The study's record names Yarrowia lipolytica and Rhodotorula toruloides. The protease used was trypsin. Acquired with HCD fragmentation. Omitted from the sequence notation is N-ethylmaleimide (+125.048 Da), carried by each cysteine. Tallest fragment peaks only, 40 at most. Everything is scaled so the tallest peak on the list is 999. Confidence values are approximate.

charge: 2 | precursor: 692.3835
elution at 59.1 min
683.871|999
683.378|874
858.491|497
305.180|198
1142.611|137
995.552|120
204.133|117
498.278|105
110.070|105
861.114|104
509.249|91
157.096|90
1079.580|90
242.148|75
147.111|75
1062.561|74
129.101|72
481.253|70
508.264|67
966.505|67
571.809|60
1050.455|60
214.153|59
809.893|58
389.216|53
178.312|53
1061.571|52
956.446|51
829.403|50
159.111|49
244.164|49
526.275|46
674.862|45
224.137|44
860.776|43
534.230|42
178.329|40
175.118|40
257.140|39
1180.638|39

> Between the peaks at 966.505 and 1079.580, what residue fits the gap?
Observed difference: 113.075. Matching residue: leucine or isoleucine (L/I). Residue mass: 113.084.

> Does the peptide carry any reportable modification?
None.

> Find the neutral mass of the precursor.
1382.752 Da = 2 × (m/z − 1.00728).

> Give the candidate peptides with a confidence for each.
QLFHPETLITGK
Reliability: 99%
Other candidates: none in contention

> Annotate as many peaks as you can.
y1	147.111
y2	204.133
y3	305.180
y8	858.491
y9	995.552
y9(2+)	498.278
y10	1142.611
y10(2+)	571.809
b2	242.148
b3	389.216
b4	526.275
b8	966.505
b9	1079.580
b10	1180.638
y1-18	129.101
b2-18	224.137
b4-18	508.264
b4-17	509.249
b9-18	1061.571
b9-17	1062.561
a2	214.153
p-18(2+)	683.378
p-17(2+)	683.871
H immonium	110.070

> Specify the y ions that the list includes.
y1, y2, y3, y8, y9 and y10.

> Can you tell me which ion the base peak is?
The ion observed at m/z 683.871 is p-17(2+). It represents the whole peptide after loss of ammonia.